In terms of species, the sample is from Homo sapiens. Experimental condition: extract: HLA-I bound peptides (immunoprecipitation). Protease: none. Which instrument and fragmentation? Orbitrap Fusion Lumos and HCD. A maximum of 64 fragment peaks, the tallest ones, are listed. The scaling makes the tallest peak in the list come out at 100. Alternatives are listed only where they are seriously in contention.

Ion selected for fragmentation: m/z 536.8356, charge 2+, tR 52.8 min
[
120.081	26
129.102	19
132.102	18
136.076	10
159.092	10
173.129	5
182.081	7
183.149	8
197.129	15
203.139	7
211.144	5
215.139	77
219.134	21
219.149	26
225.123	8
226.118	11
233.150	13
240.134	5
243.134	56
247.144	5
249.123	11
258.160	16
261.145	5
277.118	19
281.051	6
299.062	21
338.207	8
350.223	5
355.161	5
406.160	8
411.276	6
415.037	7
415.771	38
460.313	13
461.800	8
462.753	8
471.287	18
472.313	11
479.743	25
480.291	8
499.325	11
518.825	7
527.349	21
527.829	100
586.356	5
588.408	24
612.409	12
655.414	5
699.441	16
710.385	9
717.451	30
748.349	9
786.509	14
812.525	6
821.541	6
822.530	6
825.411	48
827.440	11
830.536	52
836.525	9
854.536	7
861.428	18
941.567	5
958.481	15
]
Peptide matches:
1) EIIEKLKSL [75%]
2) EILEKKLSL [15%]
More than one peptide fits the precursor and some of the fragments.
Neutral mass: 1071.657 Da
Marked peaks, assuming the first: {"y1 +L": 132.102, "y2 +S": 219.134, "y4 +LK": 460.313, "y5 +K": 588.408, "y6 +E": 717.451, "y7 +I": 830.536, "y7(2+)": 415.771, "y8(2+) +I": 472.313, "b2 +EI": 243.134, "b7": 854.536, "b8 +S": 941.567, "b8(2+)": 471.287, "y6-18": 699.441, "y6-18(2+)": 350.223, "y7-18": 812.525, "b2-18": 225.123, "b3-18": 338.207, "b7-18": 836.525, "a2": 215.139, "precursor-18(2+)": 527.829, "int EKLK": 499.325}